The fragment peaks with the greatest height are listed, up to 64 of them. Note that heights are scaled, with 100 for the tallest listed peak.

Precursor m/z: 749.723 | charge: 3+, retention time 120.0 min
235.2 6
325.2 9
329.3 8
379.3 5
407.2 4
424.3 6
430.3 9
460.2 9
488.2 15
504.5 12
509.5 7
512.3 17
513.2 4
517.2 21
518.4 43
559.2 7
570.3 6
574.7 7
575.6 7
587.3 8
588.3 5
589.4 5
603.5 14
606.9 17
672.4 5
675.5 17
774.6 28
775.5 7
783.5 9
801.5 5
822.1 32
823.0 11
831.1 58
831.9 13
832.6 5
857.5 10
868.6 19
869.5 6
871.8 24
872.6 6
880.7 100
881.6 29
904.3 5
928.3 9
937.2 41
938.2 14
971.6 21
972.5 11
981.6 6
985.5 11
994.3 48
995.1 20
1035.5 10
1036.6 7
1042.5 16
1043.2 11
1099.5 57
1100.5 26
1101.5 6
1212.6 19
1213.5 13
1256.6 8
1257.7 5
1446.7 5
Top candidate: YPNLVLTPHIGANTEDAFFK
Estimated probability: 0.99
Runners-up: -
Mods: none
Chemical formula: C105H155N25O30
Theoretical neutral mass: 2246.1372 Da
Intensity explained: 69%
Protein match: Phosphoglycerate dehydrogenase (B9G79_11500, A0A1Z3N9J9)
Residues: 272-291
Organism: Bdellovibrio bacteriovorus
Neutral mass: 2246.147 Da
Residues whose order the peaks leave open: Y1-P2, T14-D16, A17-K20
Explained peaks:
m/z 488.2: b(4)
m/z 512.3: y(4)
m/z 513.2: y(4) isotope
m/z 518.4: b(9) 2+
m/z 570.3: b(5)-NH3
m/z 574.7: b(10) 2+
m/z 587.3: b(5)
m/z 603.5: b(11) 2+
m/z 606.9: y(11) 2+
m/z 672.4: a(6)
m/z 675.5: y(12) 2+
m/z 774.6: y(14) 2+
m/z 783.5: b(7)-H2O
m/z 801.5: b(7)
m/z 822.1: y(15)-H2O 2+
m/z 831.1: y(15) 2+
m/z 857.5: y(7)
m/z 868.6: b(16) 2+
m/z 880.7: y(16) 2+
m/z 937.2: y(17) 2+
m/z 971.6: y(8)
m/z 972.5: y(8) isotope
m/z 994.3: y(18) 2+
m/z 1035.5: b(9)
m/z 1036.6: b(9) isotope
m/z 1042.5: y(9)
m/z 1099.5: y(10)
m/z 1100.5: y(10) isotope
m/z 1212.6: y(11)
m/z 1213.5: y(11) isotope
m/z 1446.7: y(13)

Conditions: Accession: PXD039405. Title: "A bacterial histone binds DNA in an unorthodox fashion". Recorded for this sample: organism: Bdellovibrio bacteriovorus; material: cells; extract: sucrose gradient top fraction (soluble cytosolic proteins); method: LTQ Orbitrap Velos, CID, 120 min stepped gradient. Proteolysis: trypsin. Fragmentation = CID. Expect fragment mass errors of up to 0.5 m/z.